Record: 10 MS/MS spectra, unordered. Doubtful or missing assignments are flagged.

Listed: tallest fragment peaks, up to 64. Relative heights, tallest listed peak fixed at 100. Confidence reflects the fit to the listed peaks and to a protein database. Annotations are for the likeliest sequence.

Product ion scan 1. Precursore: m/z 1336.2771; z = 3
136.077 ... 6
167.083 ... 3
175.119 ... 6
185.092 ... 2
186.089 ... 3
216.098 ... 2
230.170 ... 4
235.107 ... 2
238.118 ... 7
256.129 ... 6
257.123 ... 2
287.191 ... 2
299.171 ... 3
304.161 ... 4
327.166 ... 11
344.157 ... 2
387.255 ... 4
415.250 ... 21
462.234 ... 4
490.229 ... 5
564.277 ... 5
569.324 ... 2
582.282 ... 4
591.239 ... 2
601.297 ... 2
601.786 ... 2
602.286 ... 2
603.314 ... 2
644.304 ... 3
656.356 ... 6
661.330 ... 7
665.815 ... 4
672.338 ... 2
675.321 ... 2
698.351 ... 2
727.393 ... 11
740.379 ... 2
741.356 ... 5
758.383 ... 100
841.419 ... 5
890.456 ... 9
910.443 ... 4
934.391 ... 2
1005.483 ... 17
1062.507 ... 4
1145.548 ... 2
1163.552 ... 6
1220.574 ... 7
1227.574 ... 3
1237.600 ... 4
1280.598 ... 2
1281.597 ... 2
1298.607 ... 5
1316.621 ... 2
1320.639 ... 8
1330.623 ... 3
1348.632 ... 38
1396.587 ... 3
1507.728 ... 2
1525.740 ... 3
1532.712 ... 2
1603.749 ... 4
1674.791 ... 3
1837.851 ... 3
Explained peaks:
* 136.077 = imm(Y)
* 167.083 = internal PS-18
* 175.119 = y1
* 185.092 = internal PS
* 186.089 = internal GQ
* 216.098 = internal SQ
* 230.170 = intact tag
* 235.107 = internal AY
* 238.118 = internal PSA-18
* 256.129 = internal PSA
* 257.123 = internal QGA
* 287.191 = b1
* 299.171 = internal GAVA
* 304.161 = y2
* 327.166 = internal PSAA
* 344.157 = internal GTGQ
* 387.255 = a2
* 415.250 = b2
* 490.229 = internal PSAAY
* 564.277 = y4
* 569.324 = b4
* 591.239 = internal PGSAYD
* 603.314 = internal PSAAYL
* 644.304 = y5-17
* 656.356 = b5
* 661.330 = y5
* 727.393 = b6
* 740.379 = y6-18
* 741.356 = y6-17
* 758.383 = y6
* 841.419 = y7-98
* 890.456 = b7
* 1005.483 = b8
* 1062.507 = b9
* 1145.548 = b10-18
* 1163.552 = b10
* 1220.574 = b11
* 1227.574 = y11-98
* 1298.607 = y12-98
* 1320.639 = a12
* 1348.632 = b12
* 1396.587 = y12
* 1525.740 = y15-98
* 1532.712 = b14
* 1603.749 = b15
* 1674.791 = b16
* 1837.851 = b17
Ranking:
1. [TMT6plex]-GQPGSAYDGTGQPSAAYLSMSQGAVANANST[Phospho]PPPYER	very likely, 90%
2. [TMT6plex]-GQPGSAYDGTGQPSAAYLSMSQGAVANANS[Phospho]TPPPYER	long shot, 5%
Mods: a TMT 6/10/11-plex tag on the N-terminus and phosphorylation on T31; Intensity explained: 89%

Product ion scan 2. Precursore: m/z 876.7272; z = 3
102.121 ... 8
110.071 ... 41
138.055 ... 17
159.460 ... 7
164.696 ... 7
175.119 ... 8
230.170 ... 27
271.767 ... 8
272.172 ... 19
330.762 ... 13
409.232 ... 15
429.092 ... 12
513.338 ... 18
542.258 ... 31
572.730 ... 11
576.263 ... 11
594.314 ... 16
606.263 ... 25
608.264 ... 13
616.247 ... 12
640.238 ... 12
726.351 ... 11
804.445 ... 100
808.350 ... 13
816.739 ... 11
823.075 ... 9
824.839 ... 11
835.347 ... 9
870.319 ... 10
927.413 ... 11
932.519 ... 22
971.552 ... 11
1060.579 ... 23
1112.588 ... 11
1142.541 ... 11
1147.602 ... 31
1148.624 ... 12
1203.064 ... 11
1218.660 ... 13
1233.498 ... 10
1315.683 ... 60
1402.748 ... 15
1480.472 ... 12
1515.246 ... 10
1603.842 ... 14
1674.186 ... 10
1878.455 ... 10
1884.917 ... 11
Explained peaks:
* 110.071 = imm(H)
* 175.119 = y1
* 230.170 = intact tag
* 272.172 = y2
* 409.232 = y3
* 594.314 = y5
* 606.263 = b3-18
* 608.264 = b9-98^2
* 804.445 = y7
* 808.350 = b5
* 927.413 = b6-18
* 932.519 = y8
* 1060.579 = y9
* 1147.602 = y10
* 1315.683 = y12
Ranking:
1. [TMT6plex]-M[Oxidation]C[Carbamidomethyl]SPSHSNS[Phospho]PASQQPLANHPR	toss-up, 55%
2. [TMT6plex]-M[Oxidation]C[Carbamidomethyl]S[Phospho]PSHSNSPASQQPLANHPR	long shot, 35%
3. [TMT6plex]-M[Oxidation]C[Carbamidomethyl]SPSHS[Phospho]NSPASQQPLANHPR	long shot, 5%

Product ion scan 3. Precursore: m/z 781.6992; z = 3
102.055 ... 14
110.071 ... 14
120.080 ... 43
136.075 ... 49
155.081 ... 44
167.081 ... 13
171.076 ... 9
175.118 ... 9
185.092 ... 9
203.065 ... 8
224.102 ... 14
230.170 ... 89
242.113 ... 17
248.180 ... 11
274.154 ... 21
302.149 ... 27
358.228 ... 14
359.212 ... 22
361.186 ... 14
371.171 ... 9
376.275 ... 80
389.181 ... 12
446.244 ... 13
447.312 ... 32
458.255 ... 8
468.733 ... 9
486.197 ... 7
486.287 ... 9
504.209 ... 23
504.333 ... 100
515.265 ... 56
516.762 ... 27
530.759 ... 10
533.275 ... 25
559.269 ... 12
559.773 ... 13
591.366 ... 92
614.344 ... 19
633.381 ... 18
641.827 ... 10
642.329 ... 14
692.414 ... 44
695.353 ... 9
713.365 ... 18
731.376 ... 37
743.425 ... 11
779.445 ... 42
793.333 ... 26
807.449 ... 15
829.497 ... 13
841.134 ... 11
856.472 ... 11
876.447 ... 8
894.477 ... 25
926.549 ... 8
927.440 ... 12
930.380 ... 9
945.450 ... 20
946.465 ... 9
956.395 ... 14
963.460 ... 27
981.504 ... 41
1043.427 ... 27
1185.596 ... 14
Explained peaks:
* 102.055 = imm(E)
* 120.080 = imm(F)
* 136.075 = imm(Y)
* 155.081 = internal PG
* 167.081 = internal SP-18
* 185.092 = internal SP
* 203.065 = internal SD
* 224.102 = internal SPG-18
* 230.170 = intact tag
* 242.113 = internal SPG
* 302.149 = internal PGF
* 359.212 = b1
* 376.275 = y1
* 389.181 = internal SPGF
* 446.244 = b2
* 447.312 = y2
* 504.209 = internal PGFSD
* 504.333 = y3
* 515.265 = b3-98
* 591.366 = y4
* 641.827 = y11^2
* 642.329 = y11^2 iso1
* 692.414 = y5
* 713.365 = b5-98
* 779.445 = y6
* 793.333 = b5-18
* 894.477 = y7
* 956.395 = b6-18
* 963.460 = b7-98
* 981.504 = y8
* 1043.427 = b7-18
* 1185.596 = y10
Ranking:
1. [TMT6plex]-ESS[Phospho]PTYSPGFSDSTSGAK[TMT6plex]	likely, 65%
2. [TMT6plex]-ESSPTYS[Phospho]PGFSDSTSGAK[TMT6plex]	long shot, 25%
3. [TMT6plex]-ESSPT[Phospho]YSPGFSDSTSGAK[TMT6plex]	long shot, 5%
From protein: Microtubule-associated protein 1B (Map1b, P15205)

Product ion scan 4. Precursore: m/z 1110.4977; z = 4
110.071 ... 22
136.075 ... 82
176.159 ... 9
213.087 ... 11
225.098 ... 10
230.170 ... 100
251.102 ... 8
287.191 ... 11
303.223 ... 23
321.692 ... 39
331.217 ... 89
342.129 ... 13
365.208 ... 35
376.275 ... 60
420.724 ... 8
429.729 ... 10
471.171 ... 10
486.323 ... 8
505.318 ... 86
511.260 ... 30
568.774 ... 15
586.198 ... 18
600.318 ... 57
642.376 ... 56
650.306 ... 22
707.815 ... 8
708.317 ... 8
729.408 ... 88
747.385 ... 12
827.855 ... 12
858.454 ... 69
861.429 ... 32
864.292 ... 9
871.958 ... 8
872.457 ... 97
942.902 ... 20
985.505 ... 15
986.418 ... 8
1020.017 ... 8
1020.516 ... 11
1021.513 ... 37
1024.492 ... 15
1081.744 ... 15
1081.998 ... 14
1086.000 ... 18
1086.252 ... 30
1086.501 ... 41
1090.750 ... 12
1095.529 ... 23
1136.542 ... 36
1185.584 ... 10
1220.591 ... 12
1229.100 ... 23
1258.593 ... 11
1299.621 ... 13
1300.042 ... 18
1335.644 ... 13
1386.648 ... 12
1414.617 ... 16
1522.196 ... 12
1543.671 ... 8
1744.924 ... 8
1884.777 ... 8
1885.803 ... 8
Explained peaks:
* 110.071 = imm(H)
* 136.075 = imm(Y)
* 213.087 = internal PD
* 225.098 = internal SH
* 230.170 = intact tag
* 303.223 = a1
* 321.692 = y3^2
* 331.217 = b1
* 342.129 = internal PDE
* 365.208 = y4^2
* 376.275 = y1
* 420.724 = y5-18^2
* 429.729 = y5^2
* 471.171 = internal PDEE
* 486.323 = internal QK[TMT6plex]
* 505.318 = y2
* 511.260 = y6^2
* 568.774 = y7^2
* 586.198 = internal PDEED
* 600.318 = b4
* 642.376 = y3
* 650.306 = y8^2
* 707.815 = y9^2
* 708.317 = y9^2 iso1
* 729.408 = y4
* 747.385 = b5
* 827.855 = y11-18^2
* 858.454 = y5
* 861.429 = b6
* 872.457 = b11^2
* 942.902 = y13^2
* 985.505 = b13^2
* 986.418 = y14^2
* 1020.017 = b14-98^2
* 1020.516 = b14-98^2 iso1
* 1021.513 = y6
* 1024.492 = b7
* 1086.000 = parent-98^4
* 1086.252 = parent-98^4 iso1
* 1086.501 = parent-98^4 iso2
* 1095.529 = b8
* 1136.542 = y7
* 1185.584 = b17-98^2
* 1229.100 = b18-98^2
* 1258.593 = b9
* 1386.648 = b10
* 1543.671 = y10
Ranking:
1. [TMT6plex]-TPGDFNYAYQK[TMT6plex]PES[Phospho]TTESPDEEDYDYESHEK[TMT6plex]	likely, 70%
2. [TMT6plex]-TPGDFNYAYQK[TMT6plex]PEST[Phospho]TESPDEEDYDYESHEK[TMT6plex]	long shot, 10%
3. [TMT6plex]-TPGDFNYAYQK[TMT6plex]PESTT[Phospho]ESPDEEDYDYESHEK[TMT6plex]	long shot, 10%
4. [TMT6plex]-TPGDFNYAYQK[TMT6plex]PESTTES[Phospho]PDEEDYDYESHEK[TMT6plex]	long shot, 5%
From protein: Microtubule-associated protein 1B (Map1b, P15205)

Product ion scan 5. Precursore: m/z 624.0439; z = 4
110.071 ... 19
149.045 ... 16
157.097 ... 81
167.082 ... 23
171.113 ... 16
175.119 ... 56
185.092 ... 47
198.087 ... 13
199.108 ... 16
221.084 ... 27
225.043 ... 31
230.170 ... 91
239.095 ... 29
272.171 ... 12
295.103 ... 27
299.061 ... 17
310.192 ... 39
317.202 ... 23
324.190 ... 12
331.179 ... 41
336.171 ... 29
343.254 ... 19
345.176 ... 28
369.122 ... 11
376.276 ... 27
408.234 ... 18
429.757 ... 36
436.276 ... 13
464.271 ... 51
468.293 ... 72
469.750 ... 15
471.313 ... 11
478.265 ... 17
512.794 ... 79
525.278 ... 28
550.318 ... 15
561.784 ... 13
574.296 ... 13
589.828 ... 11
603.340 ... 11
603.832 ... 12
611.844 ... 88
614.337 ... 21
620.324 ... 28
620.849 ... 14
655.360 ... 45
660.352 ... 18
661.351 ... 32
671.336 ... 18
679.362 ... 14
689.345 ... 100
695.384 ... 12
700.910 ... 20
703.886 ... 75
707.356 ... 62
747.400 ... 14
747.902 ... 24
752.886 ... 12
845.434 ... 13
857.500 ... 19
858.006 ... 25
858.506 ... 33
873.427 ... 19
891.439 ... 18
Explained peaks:
* 110.071 = imm(H)
* 175.119 = y1
* 230.170 = intact tag
* 317.202 = b1
* 429.757 = y7^2
* 436.276 = a2
* 464.271 = b2
* 468.293 = y4
* 512.794 = y9-98^2
* 561.784 = y9^2
* 611.844 = y11-98^2
* 620.324 = b4-18
* 655.360 = y12-98^2
* 703.886 = y13-98^2
* 707.356 = b5-98
* 747.400 = y14-98^2
* 747.902 = y14-98^2 iso1
* 858.506 = y7
* 891.439 = b7-98
Ranking:
1. [TMT6plex]-SFSSS[Phospho]PSPSPTPS[Phospho]PHRPPVR	toss-up, 40%
2. [TMT6plex]-SFSS[Phospho]SPSPSPTPS[Phospho]PHRPPVR	long shot, 30%
3. [TMT6plex]-SFS[Phospho]SSPSPSPTPS[Phospho]PHRPPVR	long shot, 25%

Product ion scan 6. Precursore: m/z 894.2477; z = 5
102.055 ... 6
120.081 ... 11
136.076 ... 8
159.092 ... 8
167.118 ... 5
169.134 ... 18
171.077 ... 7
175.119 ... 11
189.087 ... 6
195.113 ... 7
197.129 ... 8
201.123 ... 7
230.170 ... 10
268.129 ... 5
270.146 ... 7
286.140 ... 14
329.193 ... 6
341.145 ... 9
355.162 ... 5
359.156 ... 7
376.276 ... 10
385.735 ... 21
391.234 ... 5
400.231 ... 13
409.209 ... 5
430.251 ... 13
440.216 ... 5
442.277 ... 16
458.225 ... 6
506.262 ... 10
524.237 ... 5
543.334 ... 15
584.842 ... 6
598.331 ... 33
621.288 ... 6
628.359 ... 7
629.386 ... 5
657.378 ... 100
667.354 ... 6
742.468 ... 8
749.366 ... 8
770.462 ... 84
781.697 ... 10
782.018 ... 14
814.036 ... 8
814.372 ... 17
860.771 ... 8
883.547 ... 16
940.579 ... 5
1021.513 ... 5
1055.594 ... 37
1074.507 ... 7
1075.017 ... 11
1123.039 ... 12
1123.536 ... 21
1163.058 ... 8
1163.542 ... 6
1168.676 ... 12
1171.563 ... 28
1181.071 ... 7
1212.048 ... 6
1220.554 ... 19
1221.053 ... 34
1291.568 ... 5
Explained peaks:
* 102.055 = imm(E)
* 159.092 = imm(W)
* 167.118 = internal PP-28
* 169.134 = internal PV-28
* 171.077 = internal ST-18
* 175.119 = y1
* 189.087 = internal ST
* 195.113 = internal PP
* 197.129 = internal PV
* 201.123 = internal IS
* 230.170 = intact tag
* 286.140 = internal IGD
* 391.234 = internal PVPP
* 400.231 = y3
* 409.209 = internal PPVD
* 430.251 = b2
* 506.262 = internal PPPVD
* 524.237 = internal PPVDD
* 543.334 = b3
* 598.331 = y5
* 621.288 = internal PPPVDD
* 629.386 = a4
* 657.378 = b4
* 667.354 = y6-98
* 742.468 = a5
* 770.462 = b5
* 814.036 = y21^3
* 814.372 = y21^3 iso1
* 883.547 = b6
* 1055.594 = b8
* 1074.507 = y19-98^2
* 1075.017 = y19-98^2 iso1
* 1123.039 = y20-98^2
* 1123.536 = y20-98^2 iso1
* 1168.676 = b9
* 1171.563 = y21-98^2
* 1212.048 = y21-17^2
* 1220.554 = y21^2
* 1221.053 = y21^2 iso1
Ranking:
1. [TMT6plex]-EALNIIGDISTSTVSTPVPPPVDDTWLQNTSSHS[Phospho]PTPQR	likely, 80%

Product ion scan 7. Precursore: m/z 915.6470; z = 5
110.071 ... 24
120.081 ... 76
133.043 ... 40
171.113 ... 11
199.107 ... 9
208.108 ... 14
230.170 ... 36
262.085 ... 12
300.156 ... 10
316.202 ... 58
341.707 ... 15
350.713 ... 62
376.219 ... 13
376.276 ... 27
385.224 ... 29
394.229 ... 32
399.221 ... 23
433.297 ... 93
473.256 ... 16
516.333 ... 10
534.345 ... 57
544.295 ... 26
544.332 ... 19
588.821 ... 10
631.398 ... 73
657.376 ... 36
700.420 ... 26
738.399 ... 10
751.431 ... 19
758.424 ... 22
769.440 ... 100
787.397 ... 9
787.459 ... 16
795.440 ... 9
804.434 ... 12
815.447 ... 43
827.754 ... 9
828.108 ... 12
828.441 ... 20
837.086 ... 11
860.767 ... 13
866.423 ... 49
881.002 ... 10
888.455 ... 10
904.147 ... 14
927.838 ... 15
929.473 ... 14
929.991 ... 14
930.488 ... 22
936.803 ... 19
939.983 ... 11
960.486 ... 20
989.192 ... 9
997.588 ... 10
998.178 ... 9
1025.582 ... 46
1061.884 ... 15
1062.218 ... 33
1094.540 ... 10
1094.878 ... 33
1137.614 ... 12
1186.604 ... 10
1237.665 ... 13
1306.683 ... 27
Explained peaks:
* 110.071 = imm(H)
* 120.081 = imm(F)
* 133.043 = imm(C(cam))
* 171.113 = internal GI
* 199.107 = internal PT
* 230.170 = intact tag
* 262.085 = internal TC[Carbamidomethyl]
* 300.156 = internal AID
* 316.202 = y4^2
* 350.713 = y5-98^2
* 376.276 = y1
* 394.229 = y6-98^2
* 433.297 = y2
* 473.256 = b2
* 516.333 = y3-18
* 534.345 = y3
* 544.295 = b3
* 631.398 = y4
* 657.376 = b4
* 700.420 = y5-98
* 758.424 = b5
* 815.447 = b6
* 837.086 = b19^3
* 860.767 = b20^3
* 881.002 = b13-98^2
* 929.991 = b13^2
* 930.488 = b13^2 iso1
* 936.803 = b22^3
* 960.486 = b23^3
* 997.588 = a8
* 998.178 = b24^3
* 1025.582 = b8
* 1094.540 = b27^3
* 1094.878 = b27^3 iso1
* 1137.614 = b18-98^2
* 1186.604 = b18^2
* 1237.665 = b10
* 1306.683 = b11-98
Ranking:
1. [TMT6plex]-NEAITGPLPDS[Phospho]PK[TMT6plex]PMGIDHAIDALSSDFTC[Carbamidomethyl]SS[Phospho]PTGK[TMT6plex]	very likely, 95%
Mods: a TMT 6/10/11-plex tag on the N-terminus, phosphorylation on S11, a TMT 6/10/11-plex tag on K13, carbamidomethylation on C30, phosphorylation on S32 and a TMT 6/10/11-plex tag on K36; Intensity explained: 68%; From protein: Calpastatin (Cast, P27321)

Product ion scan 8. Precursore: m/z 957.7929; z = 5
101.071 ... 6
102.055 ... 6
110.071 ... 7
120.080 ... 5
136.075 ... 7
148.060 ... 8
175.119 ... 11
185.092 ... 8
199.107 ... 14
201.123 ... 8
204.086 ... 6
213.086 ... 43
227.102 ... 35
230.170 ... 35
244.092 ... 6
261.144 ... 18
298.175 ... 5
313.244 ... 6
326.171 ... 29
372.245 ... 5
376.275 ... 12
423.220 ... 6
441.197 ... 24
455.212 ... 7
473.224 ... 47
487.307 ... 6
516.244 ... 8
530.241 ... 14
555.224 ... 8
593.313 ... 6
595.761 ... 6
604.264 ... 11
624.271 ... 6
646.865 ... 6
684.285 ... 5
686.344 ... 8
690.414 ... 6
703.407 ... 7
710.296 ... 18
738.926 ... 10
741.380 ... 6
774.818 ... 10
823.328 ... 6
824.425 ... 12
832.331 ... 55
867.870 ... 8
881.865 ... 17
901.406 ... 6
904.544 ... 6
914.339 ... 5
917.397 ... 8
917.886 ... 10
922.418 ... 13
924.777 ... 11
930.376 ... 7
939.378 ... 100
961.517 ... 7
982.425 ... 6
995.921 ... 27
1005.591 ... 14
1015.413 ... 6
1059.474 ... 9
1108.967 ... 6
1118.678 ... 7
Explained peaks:
* 101.071 = imm(Q)
* 102.055 = imm(E)
* 110.071 = imm(H)
* 120.080 = imm(F)
* 148.060 = y1
* 230.170 = intact tag
* 261.144 = y2
* 455.212 = y4-18
* 473.224 = y4
* 593.313 = b3
* 604.264 = y5
* 917.886 = y14-98^2
* 922.418 = b6-64
* 961.517 = y6
* 1059.474 = b7-64
Ranking:
1. [TMT6plex]-FSEM[Oxidation]MDHMGGDEDVDLPEVDGADDDS[Phospho]QDSDDEK[TMT6plex]MPDLE	long shot, 20%
2. [TMT6plex]-FSEMM[Oxidation]DHMGGDEDVDLPEVDGADDDSQDS[Phospho]DDEK[TMT6plex]MPDLE	long shot, 15%
3. [TMT6plex]-FSEMM[Oxidation]DHMGGDEDVDLPEVDGADDDS[Phospho]QDSDDEK[TMT6plex]MPDLE	long shot, 15%
4. [TMT6plex]-FSEMMDHM[Oxidation]GGDEDVDLPEVDGADDDS[Phospho]QDSDDEK[TMT6plex]MPDLE	long shot, 5%

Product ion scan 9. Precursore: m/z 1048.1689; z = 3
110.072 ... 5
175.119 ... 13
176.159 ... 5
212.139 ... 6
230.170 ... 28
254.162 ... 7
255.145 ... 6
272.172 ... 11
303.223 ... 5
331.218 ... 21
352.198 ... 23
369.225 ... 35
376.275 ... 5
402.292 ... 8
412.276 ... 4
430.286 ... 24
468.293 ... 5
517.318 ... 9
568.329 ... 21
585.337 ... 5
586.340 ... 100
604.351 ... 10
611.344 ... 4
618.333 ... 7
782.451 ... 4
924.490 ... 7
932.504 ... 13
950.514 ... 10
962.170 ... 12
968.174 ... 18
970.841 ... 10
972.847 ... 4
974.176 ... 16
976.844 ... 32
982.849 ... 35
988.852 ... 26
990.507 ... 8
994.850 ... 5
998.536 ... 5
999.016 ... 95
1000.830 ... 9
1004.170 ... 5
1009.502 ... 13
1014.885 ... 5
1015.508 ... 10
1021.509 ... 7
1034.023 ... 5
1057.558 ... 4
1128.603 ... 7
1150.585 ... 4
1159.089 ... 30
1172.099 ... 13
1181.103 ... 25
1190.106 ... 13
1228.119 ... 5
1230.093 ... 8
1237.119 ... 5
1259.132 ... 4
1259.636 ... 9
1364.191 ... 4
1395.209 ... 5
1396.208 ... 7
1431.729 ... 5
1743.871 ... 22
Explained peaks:
* 175.119 = y1
* 230.170 = intact tag
* 254.162 = y2-18
* 255.145 = y2-17
* 272.172 = y2
* 303.223 = a1
* 331.218 = b1
* 352.198 = y3-17
* 369.225 = y3
* 402.292 = a2
* 412.276 = b2-18
* 430.286 = b2
* 468.293 = y4
* 517.318 = b3
* 586.340 = b4-98
* 782.451 = y7
* 990.507 = y20-17^2
* 999.016 = y20^2
* 1015.508 = parent-98^3
* 1057.558 = y10
* 1128.603 = y11
* 1181.103 = y24-98^2
* 1230.093 = y24^2
* 1259.636 = y12
* 1431.729 = y14
* 1743.871 = y18
Ranking:
1. [TMT6plex]-TVSS[Phospho]PPTS[Phospho]PRPGSAATMASSTSNIVPPR	very likely, 95%
Mods: a TMT 6/10/11-plex tag on the N-terminus, phosphorylation on S4 and phosphorylation on S8; Intensity explained: 56%

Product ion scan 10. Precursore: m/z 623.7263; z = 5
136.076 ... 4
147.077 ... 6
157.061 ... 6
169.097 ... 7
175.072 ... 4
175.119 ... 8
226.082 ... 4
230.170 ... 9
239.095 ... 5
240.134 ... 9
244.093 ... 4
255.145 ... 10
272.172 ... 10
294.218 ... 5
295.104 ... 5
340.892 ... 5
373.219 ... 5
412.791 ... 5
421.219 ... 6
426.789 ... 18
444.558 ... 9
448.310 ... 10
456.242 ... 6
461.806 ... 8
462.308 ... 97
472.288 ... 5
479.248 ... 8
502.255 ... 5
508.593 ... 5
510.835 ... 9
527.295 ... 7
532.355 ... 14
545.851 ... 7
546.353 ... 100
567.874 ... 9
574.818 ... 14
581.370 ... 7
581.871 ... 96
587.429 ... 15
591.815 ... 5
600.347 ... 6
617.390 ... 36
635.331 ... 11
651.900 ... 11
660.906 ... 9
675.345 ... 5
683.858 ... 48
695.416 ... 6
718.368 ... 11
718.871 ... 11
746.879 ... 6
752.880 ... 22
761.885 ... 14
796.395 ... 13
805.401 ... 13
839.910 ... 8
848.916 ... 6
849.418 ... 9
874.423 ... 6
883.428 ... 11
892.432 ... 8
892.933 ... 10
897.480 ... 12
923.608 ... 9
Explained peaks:
* 147.077 = internal SS-28
* 157.061 = internal SS-18
* 169.097 = internal PA
* 175.072 = internal SS
* 175.119 = y1
* 230.170 = intact tag
* 240.134 = internal PAA
* 255.145 = y2-17
* 272.172 = y2
* 294.218 = b1^2
* 373.219 = y3
* 426.789 = b4^2
* 456.242 = y12^3
* 462.308 = b5^2
* 472.288 = y4
* 510.835 = b6^2
* 527.295 = y9^2
* 546.353 = b7^2
* 581.871 = b8^2
* 587.429 = b1
* 591.815 = y10^2
* 600.347 = y5
* 617.390 = b9^2
* 635.331 = y11^2
* 651.900 = b10-18^2
* 660.906 = b10^2
* 675.345 = y12-17^2
* 683.858 = y12^2
* 695.416 = b11-18^2
* 718.368 = y13-98^2
* 718.871 = y13-98^2 iso1
* 761.885 = y14-98^2
* 805.401 = y15-98^2
* 848.916 = y16-98^2
* 849.418 = y16-98^2 iso1
* 892.432 = y17-98^2
* 892.933 = y17-98^2 iso1
* 897.480 = y8
* 923.608 = b5
Ranking:
1. [TMT6plex]-K[TMT6plex]PPAAPAAASSSSS[Phospho]PSERPAEQVTPR	very likely, 95%
Mods: a TMT 6/10/11-plex tag on the N-terminus, a TMT 6/10/11-plex tag on K1 and phosphorylation on S14; Intensity explained: 77%; From protein: Centromere protein U (Cenpu, Q4V8G7)

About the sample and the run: This sample is of Rattus norvegicus origin. The study asks how glucose stimulation changes protein phosphorylation and kinase activity over time in insulin-secreting rat beta-cells. INS-1E cells were exposed to high glucose (16.7 mM) or kept at low glucose (2.5 mM) for 5, 30 and 60 min. Samples were TMT10plex-multiplexed, so each run holds several conditions, and both phospho-enriched and non-enriched fractions were analysed. Digest: trypsin. The mass spectrometer was LTQ Orbitrap Elite.